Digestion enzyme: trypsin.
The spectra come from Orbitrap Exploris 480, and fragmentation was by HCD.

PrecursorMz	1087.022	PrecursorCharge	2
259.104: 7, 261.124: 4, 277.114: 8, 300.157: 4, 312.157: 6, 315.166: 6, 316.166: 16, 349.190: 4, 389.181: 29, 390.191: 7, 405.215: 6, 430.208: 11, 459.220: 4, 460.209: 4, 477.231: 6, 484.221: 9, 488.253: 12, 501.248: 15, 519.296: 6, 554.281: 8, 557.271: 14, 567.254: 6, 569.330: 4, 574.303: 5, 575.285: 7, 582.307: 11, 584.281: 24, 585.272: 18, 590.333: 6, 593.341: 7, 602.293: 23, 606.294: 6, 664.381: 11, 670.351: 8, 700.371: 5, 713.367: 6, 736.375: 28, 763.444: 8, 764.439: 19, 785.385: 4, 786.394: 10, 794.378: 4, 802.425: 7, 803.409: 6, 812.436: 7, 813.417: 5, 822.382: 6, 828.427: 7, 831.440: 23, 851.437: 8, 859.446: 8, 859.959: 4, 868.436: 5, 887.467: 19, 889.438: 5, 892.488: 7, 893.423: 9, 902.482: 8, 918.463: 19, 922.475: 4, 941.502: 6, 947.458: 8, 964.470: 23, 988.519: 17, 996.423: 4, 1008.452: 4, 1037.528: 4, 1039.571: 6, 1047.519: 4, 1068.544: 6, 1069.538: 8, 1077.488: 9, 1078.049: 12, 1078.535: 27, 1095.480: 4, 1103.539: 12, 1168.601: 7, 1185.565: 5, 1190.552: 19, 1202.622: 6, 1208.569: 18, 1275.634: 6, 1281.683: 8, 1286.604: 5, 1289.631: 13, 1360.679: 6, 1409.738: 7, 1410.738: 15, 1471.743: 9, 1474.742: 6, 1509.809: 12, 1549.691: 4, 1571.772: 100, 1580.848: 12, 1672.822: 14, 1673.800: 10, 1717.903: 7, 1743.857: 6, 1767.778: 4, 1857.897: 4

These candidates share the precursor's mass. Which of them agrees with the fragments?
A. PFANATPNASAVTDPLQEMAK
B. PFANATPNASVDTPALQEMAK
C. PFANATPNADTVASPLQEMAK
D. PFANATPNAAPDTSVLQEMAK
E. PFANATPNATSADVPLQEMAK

B - PFANATPNASVDTPALQEMAK.

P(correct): 0.90
Fragment ions: y15 1571.772; prec-NH3^2 1078.535; b6-H2O 584.281; b6 602.293; y8 887.467; b6-NH3 585.272; y9 988.519; b3 316.166; b5 501.248; y16 1672.822; y12 1289.631; y10 1103.539; b4 430.208; y15^2 786.394; b5-NH3 484.221; y5 606.294; y13 1360.679; y17 1743.857; y11 1202.622; y14 1474.742; b13 1286.604; a6 574.303; b12 1185.565; y18 1857.897; y3 349.190